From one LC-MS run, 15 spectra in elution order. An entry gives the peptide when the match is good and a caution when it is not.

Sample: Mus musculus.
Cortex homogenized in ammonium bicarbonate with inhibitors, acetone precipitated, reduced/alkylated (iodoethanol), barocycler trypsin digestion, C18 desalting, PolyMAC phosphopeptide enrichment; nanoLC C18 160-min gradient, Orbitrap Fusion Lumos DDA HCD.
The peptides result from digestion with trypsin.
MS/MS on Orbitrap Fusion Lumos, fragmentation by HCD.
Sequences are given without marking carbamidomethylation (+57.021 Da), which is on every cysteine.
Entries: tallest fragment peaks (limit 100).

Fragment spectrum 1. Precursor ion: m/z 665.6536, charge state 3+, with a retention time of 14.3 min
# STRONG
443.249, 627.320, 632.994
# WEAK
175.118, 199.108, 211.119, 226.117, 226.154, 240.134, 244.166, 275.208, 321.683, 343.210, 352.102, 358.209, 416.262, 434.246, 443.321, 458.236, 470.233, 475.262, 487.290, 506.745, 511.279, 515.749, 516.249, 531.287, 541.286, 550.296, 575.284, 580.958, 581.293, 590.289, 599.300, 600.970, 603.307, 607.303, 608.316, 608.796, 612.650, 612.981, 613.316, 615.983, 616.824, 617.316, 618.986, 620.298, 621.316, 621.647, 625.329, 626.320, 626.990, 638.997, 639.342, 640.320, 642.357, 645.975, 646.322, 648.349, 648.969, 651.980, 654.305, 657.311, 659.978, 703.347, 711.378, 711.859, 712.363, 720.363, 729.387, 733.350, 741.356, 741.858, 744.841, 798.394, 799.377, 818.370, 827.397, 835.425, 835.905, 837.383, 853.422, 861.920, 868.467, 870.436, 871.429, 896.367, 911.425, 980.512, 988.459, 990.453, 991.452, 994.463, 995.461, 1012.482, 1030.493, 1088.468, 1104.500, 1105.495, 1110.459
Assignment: ARTES[Phospho]RDVDSRPEIQR
Confidence: probable
Alternatives: ART[Phospho]ESRDVDSRPEIQR - unlikely
Species: Mus musculus
Peaks accounted for, assuming the first: 175.12 y1 +R | 416.26 y3 +IQ | 642.36 y5 +PE | 321.68 y5++ | 443.25 y7++ +SR | 550.30 y9++ +VD | 458.24 b4 | 896.37 b7 +S[Phospho]RD | 1110.46 b9 +VD | 625.33 y5-NH3 | 868.47 y7-NH3 | 434.25 y7-H2O++ | 541.29 y9-H2O++ | 599.30 y10-NH3++ | 211.12 b2-NH3 | 1012.48 b9-H3PO4 | 506.75 b9-H3PO4++ | 741.36 b13-H3PO4++ | 632.99 p-H3PO4+++ | 659.98 p-NH3+++ | 470.23 internal SRPE | 741.86 b13-H3PO4++ iso1

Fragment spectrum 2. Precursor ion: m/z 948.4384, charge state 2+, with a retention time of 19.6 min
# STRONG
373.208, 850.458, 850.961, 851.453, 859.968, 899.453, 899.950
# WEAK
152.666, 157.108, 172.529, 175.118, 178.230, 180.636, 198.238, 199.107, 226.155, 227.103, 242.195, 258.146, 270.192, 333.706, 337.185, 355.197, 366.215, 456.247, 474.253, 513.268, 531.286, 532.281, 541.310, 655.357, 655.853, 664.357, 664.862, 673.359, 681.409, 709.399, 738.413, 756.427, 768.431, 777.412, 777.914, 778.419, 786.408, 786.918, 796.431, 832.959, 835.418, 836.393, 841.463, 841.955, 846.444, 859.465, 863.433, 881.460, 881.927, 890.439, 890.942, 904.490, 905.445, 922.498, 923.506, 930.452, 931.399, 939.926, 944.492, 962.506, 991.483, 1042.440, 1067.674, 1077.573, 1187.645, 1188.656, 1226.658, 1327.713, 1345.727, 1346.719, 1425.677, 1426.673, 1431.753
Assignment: RLPSSPASPS[Phospho]PKGT[Phospho]PEK
Confidence: probable
Alternatives: RLPSSPAS[Phospho]PSPKGT[Phospho]PEK - unlikely
Species: Mus musculus
Peaks accounted for, assuming the first: 373.21 y3 +PEK | 836.39 y7 | 270.19 b2 +RL | 541.31 b5 +PSS | 709.40 b7 +PA | 796.43 b8 +S | 258.15 y2-H2O | 355.20 y3-H2O | 456.25 y4-H3PO4 | 513.27 y5-H3PO4 | 738.41 y7-H3PO4 | 778.42 b8-H2O | 962.51 b10-H3PO4 | 1187.65 b12-H3PO4 | 1425.68 b14-H3PO4 | 242.20 a2 | 768.43 a8 | 899.45 p-H3PO4++ | 939.93 p-NH3++ | 899.95 p-H3PO4++ iso1 | 1188.66 b12-H3PO4 iso1

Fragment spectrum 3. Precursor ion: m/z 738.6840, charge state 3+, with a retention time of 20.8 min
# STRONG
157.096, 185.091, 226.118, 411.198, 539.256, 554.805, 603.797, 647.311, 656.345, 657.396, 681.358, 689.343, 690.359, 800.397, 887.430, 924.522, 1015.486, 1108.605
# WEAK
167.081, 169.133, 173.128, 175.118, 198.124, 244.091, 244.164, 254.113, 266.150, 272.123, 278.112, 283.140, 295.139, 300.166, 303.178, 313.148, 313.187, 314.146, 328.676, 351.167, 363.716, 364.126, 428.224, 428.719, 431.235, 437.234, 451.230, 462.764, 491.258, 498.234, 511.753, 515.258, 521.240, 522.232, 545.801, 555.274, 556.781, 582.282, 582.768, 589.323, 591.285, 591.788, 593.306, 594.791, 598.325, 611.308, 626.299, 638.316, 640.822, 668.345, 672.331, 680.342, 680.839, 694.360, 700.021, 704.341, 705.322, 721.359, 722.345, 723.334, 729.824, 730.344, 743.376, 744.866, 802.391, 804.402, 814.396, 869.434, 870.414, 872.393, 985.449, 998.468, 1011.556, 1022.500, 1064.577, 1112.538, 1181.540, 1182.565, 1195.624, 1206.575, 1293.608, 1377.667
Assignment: LSPQGQQPVS[Phospho]PQSGSPQQQR
Confidence: confident
Species: Mus musculus
Peaks accounted for: 175.12 y1 +R | 303.18 y2 +Q | 431.24 y3 +Q | 656.35 y5 +PQ | 328.68 y5++ | 743.38 y6 +S | 800.40 y7 +G | 887.43 y8 +S | 1015.49 y9 +Q | 1112.54 y10 +P | 611.31 b6 | 998.47 y9-NH3 | 591.29 y11-H3PO4++ | 640.82 y12-H3PO4++ | 689.34 y13-H3PO4++ | 729.82 y13-NH3++ | 593.31 b6-H2O | 721.36 b7-H2O | 722.35 b7-NH3 | 1181.54 b11-H2O | 173.13 a2 | 283.14 internal PQG | 295.14 internal SPQ-H2O | 313.15 internal SPQ | 314.15 internal QGQ | 364.13 internal PVS[Phospho] | 411.20 internal PQGQ | 539.26 internal PQGQQ | 591.79 y11-H3PO4++ iso1

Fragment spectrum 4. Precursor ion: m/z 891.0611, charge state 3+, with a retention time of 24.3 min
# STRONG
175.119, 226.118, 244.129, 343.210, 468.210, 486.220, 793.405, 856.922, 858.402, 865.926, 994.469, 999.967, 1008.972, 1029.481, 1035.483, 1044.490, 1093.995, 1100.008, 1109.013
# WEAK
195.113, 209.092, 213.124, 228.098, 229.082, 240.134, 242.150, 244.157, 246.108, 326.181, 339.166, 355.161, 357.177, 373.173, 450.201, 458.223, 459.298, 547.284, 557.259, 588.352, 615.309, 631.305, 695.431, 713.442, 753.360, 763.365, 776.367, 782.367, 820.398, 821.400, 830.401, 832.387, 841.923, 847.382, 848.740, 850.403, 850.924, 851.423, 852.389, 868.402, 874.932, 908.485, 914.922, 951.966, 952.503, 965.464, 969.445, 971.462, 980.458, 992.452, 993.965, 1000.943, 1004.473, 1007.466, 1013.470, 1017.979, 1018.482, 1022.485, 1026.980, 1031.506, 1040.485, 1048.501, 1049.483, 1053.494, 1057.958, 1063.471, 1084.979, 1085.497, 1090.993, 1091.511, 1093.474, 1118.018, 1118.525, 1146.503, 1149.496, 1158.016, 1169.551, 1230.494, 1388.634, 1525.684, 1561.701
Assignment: [Acetyl]-ADKEAGGGDAGPRETAPTSTYSS[Phospho]PAR
Confidence: possible
Alternatives: [Acetyl]-ADKEAGGGDAGPRETAPTSTYS[Phospho]SPAR - unlikely; [Acetyl]-ADKEAGGGDAGPRETAPTST[Phospho]YSSPAR - unlikely; [Acetyl]-ADKEAGGGDAGPRETAPTS[Phospho]TYSSPAR - unlikely
Species: Mus musculus
Peaks accounted for, assuming the first: 175.12 y1 +R | 343.21 y3 +PA | 1146.50 y10 | 914.92 y17++ | 1000.94 y19++ +GD | 1057.96 y21++ +GG | 1093.47 y22++ +A | 1158.02 y23++ +E | 229.08 b2 +[Acetyl]-AD | 357.18 b3 +K | 486.22 b4 +E | 557.26 b5 +A | 1525.68 b16 | 326.18 y3-NH3 | 763.37 y7-H3PO4 | 850.40 y8-H3PO4 | 1048.50 y10-H3PO4 | 753.36 y14-H3PO4++ | 830.40 y16-H3PO4++ | 865.93 y17-H3PO4++ | 951.97 y19-H3PO4++ | 980.46 y20-H3PO4++ | 1008.97 y21-H3PO4++ | 1044.49 y22-H3PO4++ | 1084.98 y22-NH3++ | 1109.01 y23-H3PO4++ | 1149.50 y23-NH3++ | 339.17 b3-H2O | 468.21 b4-H2O | 458.22 a4 | 858.40 p-H3PO4+++ | 226.12 internal AGP | 244.13 internal DK | 355.16 internal DKE-H2O | 373.17 internal DKE

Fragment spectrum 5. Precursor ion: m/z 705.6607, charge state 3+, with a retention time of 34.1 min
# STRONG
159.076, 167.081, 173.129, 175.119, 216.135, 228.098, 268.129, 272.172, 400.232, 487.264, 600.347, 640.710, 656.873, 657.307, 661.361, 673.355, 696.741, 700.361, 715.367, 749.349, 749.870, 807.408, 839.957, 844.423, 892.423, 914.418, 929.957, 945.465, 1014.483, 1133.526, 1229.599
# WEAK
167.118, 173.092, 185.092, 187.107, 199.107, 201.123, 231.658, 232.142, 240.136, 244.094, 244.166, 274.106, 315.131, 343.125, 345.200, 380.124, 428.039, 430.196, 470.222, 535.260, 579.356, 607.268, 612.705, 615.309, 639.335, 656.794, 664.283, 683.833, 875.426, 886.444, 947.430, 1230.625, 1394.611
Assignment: ASSSADVGISKS[Phospho]TEDLSPQR
Confidence: probable
Alternatives: ASSSADVGIS[Phospho]KSTEDLSPQR - unlikely
Species: Mus musculus
Peaks accounted for, assuming the first: 175.12 y1 +R | 400.23 y3 +PQ | 487.26 y4 +S | 600.35 y5 +L | 715.37 y6 +D | 844.42 y7 +E | 945.47 y8 +T | 749.35 y13++ | 159.08 b2 +AS | 875.43 b10 | 1014.48 y9-H3PO4 | 1229.60 y11-H3PO4 | 615.31 y11-H3PO4++ | 700.36 y13-H3PO4++ | 807.41 y15-H3PO4++ | 886.44 y17-H3PO4++ | 929.96 y18-H3PO4++ | 228.10 b3-H2O | 315.13 b4-H2O | 274.11 internal SAD

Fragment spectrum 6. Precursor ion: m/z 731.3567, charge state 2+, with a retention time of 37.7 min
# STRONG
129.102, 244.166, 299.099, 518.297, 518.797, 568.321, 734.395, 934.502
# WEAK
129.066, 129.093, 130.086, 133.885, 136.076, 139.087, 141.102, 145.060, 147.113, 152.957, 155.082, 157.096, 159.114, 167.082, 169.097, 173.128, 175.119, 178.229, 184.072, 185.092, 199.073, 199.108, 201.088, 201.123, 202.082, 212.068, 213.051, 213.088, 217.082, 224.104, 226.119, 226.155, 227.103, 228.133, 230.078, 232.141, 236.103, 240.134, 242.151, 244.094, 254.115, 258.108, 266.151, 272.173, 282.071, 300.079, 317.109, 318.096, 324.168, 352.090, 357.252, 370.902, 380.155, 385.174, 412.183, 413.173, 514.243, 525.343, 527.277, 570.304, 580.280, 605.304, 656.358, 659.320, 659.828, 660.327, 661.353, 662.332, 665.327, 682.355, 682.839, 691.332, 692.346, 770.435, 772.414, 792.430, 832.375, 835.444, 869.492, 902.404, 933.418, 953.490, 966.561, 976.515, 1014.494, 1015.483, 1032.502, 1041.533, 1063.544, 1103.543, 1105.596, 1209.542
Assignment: GSPSS[Phospho]PVGSTPAIPK
Confidence: probable
Peaks accounted for: 147.11 y1 +K | 244.17 y2 +P | 357.25 y3 +I | 525.34 y5 +PA | 770.44 y8 +GST | 869.49 y9 +V | 966.56 y10 +P | 659.32 y13++ +PSS[Phospho] | 145.06 b2 +GS | 129.10 y1-H2O | 130.09 y1-NH3 | 226.16 y2-H2O | 518.30 y11-H3PO4++ | 224.10 b3-H2O | 682.36 p-H3PO4++ | 352.09 internal PSS[Phospho] | 518.80 y11-H3PO4++ iso1

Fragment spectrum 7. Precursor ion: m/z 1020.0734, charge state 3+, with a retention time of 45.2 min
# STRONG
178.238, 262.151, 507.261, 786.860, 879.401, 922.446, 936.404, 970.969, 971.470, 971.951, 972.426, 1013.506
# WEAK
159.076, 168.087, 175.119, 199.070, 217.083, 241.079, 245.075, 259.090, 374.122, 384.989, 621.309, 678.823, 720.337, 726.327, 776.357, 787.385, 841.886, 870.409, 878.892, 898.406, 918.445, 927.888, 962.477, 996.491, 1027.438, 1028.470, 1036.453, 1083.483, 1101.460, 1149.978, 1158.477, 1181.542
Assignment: GTLDEEDEEADS[Phospho]DTDDIDHRVTEESR
Confidence: probable
Species: Mus musculus
Peaks accounted for: 175.12 y1 +R | 262.15 y2 +S | 1013.51 y8 | 507.26 y8++ | 621.31 y10++ +ID | 678.82 y11++ +D | 786.86 y13++ +TD | 927.89 y15++ +S[Phospho]D | 159.08 b2 +GT | 996.49 y8-NH3 | 878.89 y15-H3PO4++ | 936.40 y16-H3PO4++ | 1036.45 y18-H3PO4++ | 1158.48 y20-H3PO4++

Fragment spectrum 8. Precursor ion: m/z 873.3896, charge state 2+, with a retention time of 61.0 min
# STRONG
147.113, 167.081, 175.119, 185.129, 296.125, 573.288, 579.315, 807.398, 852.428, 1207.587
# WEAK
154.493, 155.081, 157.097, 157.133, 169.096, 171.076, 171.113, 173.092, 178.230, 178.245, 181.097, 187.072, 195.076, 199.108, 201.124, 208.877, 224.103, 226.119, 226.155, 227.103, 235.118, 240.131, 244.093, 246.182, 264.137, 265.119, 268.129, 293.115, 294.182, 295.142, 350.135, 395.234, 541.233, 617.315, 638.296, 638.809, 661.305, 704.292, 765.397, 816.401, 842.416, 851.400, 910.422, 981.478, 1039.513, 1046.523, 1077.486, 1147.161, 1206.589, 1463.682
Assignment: LATSS[Phospho]PEQSWPSTFK
Confidence: likely
Alternatives: LATS[Phospho]SPEQSWPSTFK - unlikely
Species: Mus musculus
Peaks accounted for, assuming the first: 147.11 y1 +K | 294.18 y2 +F | 395.23 y3 +T | 579.32 y5 +PS | 765.40 y6 +W | 852.43 y7 +S | 1206.59 y10 +PEQ | 185.13 b2 +LA | 1463.68 y13-H3PO4 | 157.13 a2 | 1207.59 y10 iso1

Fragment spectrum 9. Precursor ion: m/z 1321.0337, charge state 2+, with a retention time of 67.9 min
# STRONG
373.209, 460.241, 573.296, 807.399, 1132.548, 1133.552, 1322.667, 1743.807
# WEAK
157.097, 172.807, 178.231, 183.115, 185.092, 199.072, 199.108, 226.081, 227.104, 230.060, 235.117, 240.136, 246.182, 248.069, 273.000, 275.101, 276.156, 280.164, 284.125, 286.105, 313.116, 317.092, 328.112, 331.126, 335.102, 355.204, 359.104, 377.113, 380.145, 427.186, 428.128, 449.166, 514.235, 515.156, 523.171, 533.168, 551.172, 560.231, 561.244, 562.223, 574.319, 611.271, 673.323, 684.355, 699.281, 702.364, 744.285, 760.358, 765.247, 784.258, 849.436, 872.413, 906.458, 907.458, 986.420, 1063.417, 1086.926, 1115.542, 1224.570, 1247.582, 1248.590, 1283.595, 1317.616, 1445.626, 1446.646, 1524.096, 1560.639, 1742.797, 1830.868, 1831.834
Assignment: SSCSEYSPSIES[Phospho]DPEGFEISPEK
Confidence: probable
Alternatives: SSCSEYS[Phospho]PSIESDPEGFEISPEK - unlikely
Species: Mus musculus
Peaks accounted for, assuming the first: 276.16 y2 +EK | 373.21 y3 +P | 460.24 y4 +S | 702.36 y6 +EI | 849.44 y7 +F | 906.46 y8 +G | 1132.55 y10 +PE | 1247.58 y11 +D | 335.10 b3 +SSC | 551.17 b5 +SE | 684.36 y6-H2O | 699.28 y12-NH3++ | 317.09 b3-H2O | 533.17 b5-H2O | 284.13 internal PEG | 359.10 internal CSE-H2O | 377.11 internal CSE | 380.15 internal SEY | 673.32 internal PEGFEI | 907.46 y8 iso1 | 1133.55 y10 iso1 | 1248.59 y11 iso1

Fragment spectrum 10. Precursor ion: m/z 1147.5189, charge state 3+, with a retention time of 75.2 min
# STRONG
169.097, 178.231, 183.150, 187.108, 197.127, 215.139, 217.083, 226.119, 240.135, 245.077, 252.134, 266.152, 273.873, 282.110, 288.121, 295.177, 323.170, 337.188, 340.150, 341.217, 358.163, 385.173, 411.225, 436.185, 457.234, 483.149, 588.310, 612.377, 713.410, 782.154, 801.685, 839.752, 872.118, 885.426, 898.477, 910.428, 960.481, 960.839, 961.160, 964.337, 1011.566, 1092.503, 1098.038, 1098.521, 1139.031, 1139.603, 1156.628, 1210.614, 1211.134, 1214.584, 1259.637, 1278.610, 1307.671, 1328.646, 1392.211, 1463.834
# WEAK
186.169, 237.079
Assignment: VIQATTHFLQKPVPGFEECEDEVTSDPAT[Phospho]D
Confidence: probable
Species: Mus musculus
Peaks accounted for: 483.15 y4 | 341.22 b3 +VIQ | 898.48 b8 | 1011.57 b9 +L | 1139.60 b10 +Q | 1463.83 b13 +KPV | 1278.61 b22++ | 217.08 y2-H3PO4 | 288.12 y3-H3PO4 | 385.17 y4-H3PO4

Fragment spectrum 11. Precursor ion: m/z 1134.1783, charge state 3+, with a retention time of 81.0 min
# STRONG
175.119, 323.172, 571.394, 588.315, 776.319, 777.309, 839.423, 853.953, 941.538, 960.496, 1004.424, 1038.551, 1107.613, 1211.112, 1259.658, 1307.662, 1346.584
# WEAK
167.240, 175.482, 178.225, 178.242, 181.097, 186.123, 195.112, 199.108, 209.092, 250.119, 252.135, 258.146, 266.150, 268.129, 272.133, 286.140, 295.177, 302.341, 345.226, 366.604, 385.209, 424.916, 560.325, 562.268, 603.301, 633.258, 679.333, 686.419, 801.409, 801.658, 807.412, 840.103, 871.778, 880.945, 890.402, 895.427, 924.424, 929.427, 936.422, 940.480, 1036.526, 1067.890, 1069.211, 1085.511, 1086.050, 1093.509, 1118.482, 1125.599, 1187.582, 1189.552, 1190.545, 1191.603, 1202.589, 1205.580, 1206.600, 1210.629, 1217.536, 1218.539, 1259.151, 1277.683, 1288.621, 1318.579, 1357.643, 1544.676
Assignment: RDTSSNDINGGVEPTPSTVST[Phospho]PS[Phospho]PSADLLGLR
Confidence: likely
Alternatives: RDTSSNDINGGVEPTPSTVS[Phospho]TPS[Phospho]PSADLLGLR - unlikely
Peaks accounted for, assuming the first: 175.12 y1 +R | 345.23 y3 +GL | 571.39 y5 +LL | 686.42 y6 +D | 941.54 y9 +PSA | 1205.58 y11 +PS[Phospho] | 603.30 y11++ | 929.43 y17++ | 272.13 b2 +RD | 776.32 b7 | 1107.61 y11-H3PO4 | 1187.58 y11-H2O | 1288.62 y12-H3PO4 | 1190.55 y23-H2O++ | 268.13 internal GVE-H2O | 286.14 internal GVE | 385.21 internal PSTV

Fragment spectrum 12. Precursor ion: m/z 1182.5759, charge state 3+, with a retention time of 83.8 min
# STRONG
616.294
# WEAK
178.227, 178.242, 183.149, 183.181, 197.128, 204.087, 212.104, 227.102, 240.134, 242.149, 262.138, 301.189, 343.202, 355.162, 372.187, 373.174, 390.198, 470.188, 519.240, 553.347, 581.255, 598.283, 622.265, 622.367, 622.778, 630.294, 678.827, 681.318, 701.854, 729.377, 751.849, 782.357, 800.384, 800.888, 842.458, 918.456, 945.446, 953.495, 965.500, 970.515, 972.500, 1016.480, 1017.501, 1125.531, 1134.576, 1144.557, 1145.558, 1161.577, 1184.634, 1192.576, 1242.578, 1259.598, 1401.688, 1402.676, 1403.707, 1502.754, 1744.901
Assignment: VPLSRS[Phospho]PQAQDTLGSLAGGQTGCTIQLLPEQDK
Confidence: probable
Species: Mus musculus
Peaks accounted for: 262.14 y2 +DK | 390.20 y3 +Q | 519.24 y4 +E | 616.29 y5 +P | 729.38 y6 +L | 842.46 y7 +L | 970.52 y8 +Q | 1184.63 y10 +TI | 1401.69 y12 +GC | 1502.75 y13 +T | 197.13 b2 +VP | 553.35 b5 +LSR | 945.45 b8 +S[Phospho]PQ | 1016.48 b9 +A | 1144.56 b10 +Q | 1259.60 b11 +D | 630.29 b11++ | 372.19 y3-H2O | 373.17 y3-NH3 | 598.28 y5-H2O | 953.50 y8-NH3 | 1192.58 y23-H2O++ | 622.37 b6-H3PO4 | 800.38 b7-NH3 | 227.10 internal PE | 242.15 internal IQ | 355.16 internal PEQ | 470.19 internal PEQD | 1145.56 b10 iso1

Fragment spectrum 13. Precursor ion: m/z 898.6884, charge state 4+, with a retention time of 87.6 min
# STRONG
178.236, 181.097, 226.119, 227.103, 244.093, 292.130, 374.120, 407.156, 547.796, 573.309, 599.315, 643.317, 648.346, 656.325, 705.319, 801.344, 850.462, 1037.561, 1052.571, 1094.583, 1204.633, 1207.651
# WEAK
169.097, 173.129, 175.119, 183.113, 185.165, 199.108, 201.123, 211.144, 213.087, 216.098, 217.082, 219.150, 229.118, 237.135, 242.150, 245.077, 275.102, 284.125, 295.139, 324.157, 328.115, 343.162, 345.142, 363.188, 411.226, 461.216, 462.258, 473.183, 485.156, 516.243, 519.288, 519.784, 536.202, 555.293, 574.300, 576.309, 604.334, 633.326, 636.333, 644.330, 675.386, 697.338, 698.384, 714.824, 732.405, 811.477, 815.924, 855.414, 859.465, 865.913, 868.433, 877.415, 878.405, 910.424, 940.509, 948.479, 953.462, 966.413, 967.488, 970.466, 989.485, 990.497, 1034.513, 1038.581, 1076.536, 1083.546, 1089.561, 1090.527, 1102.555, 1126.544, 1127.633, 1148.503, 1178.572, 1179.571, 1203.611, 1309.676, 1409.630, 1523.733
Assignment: YQDEEVLPPEHIS[Phospho]PQVTNEVLGPELVHVSEK
Confidence: likely
Alternatives: YQDEEVLPPEHISPQVT[Phospho]NEVLGPELVHVSEK - unlikely
Species: Mus musculus
Peaks accounted for, assuming the first: 363.19 y3 +SEK | 462.26 y4 +V | 599.32 y5 +H | 698.38 y6 +V | 811.48 y7 +L | 940.51 y8 +E | 1037.56 y9 +P | 519.29 y9++ | 1094.58 y10 +G | 547.80 y10++ | 604.33 y11++ +L | 292.13 b2 +YQ | 407.16 b3 +D | 536.20 b4 +E | 275.10 b2-NH3 | 284.13 internal GPE | 324.16 internal PPE | 343.16 internal NEV | 345.14 internal TNE | 374.12 internal DEE | 461.22 internal PPEH | 574.30 internal PPEHI | 675.39 internal PELVHV

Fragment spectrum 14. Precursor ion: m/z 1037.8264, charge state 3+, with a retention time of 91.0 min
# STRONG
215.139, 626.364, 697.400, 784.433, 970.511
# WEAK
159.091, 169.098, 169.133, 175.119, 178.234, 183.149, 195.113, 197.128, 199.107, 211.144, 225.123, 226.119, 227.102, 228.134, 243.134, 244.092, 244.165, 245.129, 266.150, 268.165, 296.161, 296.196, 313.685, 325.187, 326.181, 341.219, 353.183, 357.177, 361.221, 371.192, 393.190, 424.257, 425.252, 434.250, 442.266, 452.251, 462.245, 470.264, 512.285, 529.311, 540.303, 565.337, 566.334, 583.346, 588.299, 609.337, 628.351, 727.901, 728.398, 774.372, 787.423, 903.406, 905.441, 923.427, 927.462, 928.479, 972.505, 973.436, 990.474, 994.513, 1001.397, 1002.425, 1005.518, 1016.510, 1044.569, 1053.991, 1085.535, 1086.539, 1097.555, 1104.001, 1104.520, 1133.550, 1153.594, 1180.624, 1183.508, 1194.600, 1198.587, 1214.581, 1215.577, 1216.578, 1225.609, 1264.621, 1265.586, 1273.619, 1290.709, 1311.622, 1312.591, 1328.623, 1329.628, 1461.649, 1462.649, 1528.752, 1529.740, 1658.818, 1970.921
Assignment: ELAGVLPQVHGS[Phospho]WESLNEDWSAPPASVR
Confidence: likely
Alternatives: ELAGVLPQVHGSWES[Phospho]LNEDWSAPPASVR - unlikely
Species: Mus musculus
Peaks accounted for, assuming the first: 175.12 y1 +R | 361.22 y3 +SV | 529.31 y5 +PA | 626.36 y6 +P | 313.69 y6++ | 697.40 y7 +A | 784.43 y8 +S | 970.51 y9 +W | 1085.54 y10 +D | 1214.58 y11 +E | 1328.62 y12 +N | 1528.75 y14 +SL | 243.13 b2 +EL | 371.19 b4 +AG | 470.26 b5 +V | 583.35 b6 +L | 512.29 y5-NH3 | 609.34 y6-NH3 | 1053.99 y19-H3PO4++ | 1312.59 y23-H2O++ | 225.12 b2-H2O | 296.16 b3-H2O | 353.18 b4-H2O | 452.25 b5-H2O | 565.34 b6-H2O | 215.14 a2 | 442.27 a5 | 169.10 internal AP | 183.15 internal LP-CO | 195.11 internal PP | 211.14 internal LP | 226.12 internal PQ | 228.13 internal QV | 244.09 internal NE | 266.15 internal APP | 325.19 internal PQV | 341.22 internal LAGV | 357.18 internal LNE | 462.25 internal PQVH | 159.09 imm(W) | 1086.54 y10 iso1 | 1215.58 y11 iso1 | 1329.63 y12 iso1

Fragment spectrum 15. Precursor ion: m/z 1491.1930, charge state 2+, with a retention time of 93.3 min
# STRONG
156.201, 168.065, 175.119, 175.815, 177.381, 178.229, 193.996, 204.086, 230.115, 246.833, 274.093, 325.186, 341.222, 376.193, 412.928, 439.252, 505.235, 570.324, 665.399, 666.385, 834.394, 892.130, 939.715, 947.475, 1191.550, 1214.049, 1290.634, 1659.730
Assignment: QTLINIPALNDS[Phospho]DSEVEDISEIESNR
Confidence: possible
Alternatives: QTLINIPALNDSDS[Phospho]EVEDISEIESNR - possible
Species: Mus musculus
Peaks accounted for, assuming the first: 175.12 y1 +R | 376.19 y3 +SN | 505.24 y4 +E | 834.39 y7 +SEI | 947.48 y8 +I | 1191.55 y10 +ED | 230.12 b2 +QT | 570.32 b5 +LIN | 325.19 b3-H2O | 439.25 b4-NH3 | 665.40 b6-H2O | 666.39 b6-NH3